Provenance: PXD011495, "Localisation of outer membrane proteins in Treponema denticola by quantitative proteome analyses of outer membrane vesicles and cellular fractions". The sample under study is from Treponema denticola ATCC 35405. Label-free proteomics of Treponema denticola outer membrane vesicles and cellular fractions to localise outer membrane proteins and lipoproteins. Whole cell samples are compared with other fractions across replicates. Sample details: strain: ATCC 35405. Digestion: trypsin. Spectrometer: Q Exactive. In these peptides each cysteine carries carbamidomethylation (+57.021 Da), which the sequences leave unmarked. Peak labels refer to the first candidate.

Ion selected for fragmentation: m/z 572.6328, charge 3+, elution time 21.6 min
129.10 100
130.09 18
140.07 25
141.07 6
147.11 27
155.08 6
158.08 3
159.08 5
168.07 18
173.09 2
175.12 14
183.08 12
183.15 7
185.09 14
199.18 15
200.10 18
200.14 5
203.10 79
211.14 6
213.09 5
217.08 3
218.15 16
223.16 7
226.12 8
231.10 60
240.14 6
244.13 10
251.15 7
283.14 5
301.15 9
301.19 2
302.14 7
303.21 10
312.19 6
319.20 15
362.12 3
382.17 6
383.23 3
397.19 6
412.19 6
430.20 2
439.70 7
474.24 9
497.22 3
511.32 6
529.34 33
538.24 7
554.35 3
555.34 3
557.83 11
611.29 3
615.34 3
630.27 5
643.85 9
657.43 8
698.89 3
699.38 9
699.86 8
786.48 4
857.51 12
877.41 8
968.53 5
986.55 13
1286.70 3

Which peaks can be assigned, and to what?
129.10 -> y1-H2O, 130.09 -> y1-NH3, 147.11 -> y1, 155.08 -> int(TA-H2O), 173.09 -> int(TA), 183.15 -> int(PL-CO), 200.10 -> int(AQ), 200.14 -> y2-H2O, 203.10 -> a2, 211.14 -> int(PL), 213.09 -> b2-H2O, 218.15 -> y2, 231.10 -> b2, 244.13 -> int(DK), 301.15 -> int(GDK), 301.19 -> y3-H2O, 302.14 -> b3, 312.19 -> int(PLT), 319.20 -> y3, 383.23 -> int(PLTA), 412.19 -> b4-H2O, 430.20 -> b4, 511.32 -> y5-H2O, 529.34 -> y5, 557.83 -> y10++, 615.34 -> y11++, 643.85 -> y12++, 657.43 -> y6, 786.48 -> y7, 857.51 -> y8, 986.55 -> y9, 1286.70 -> y12

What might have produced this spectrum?
TEAQGDKEAEKPLTAK, probability 0.99

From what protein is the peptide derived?
Thioredoxin domain-containing protein (TDE_2372, Q73K50), residues 24 to 39.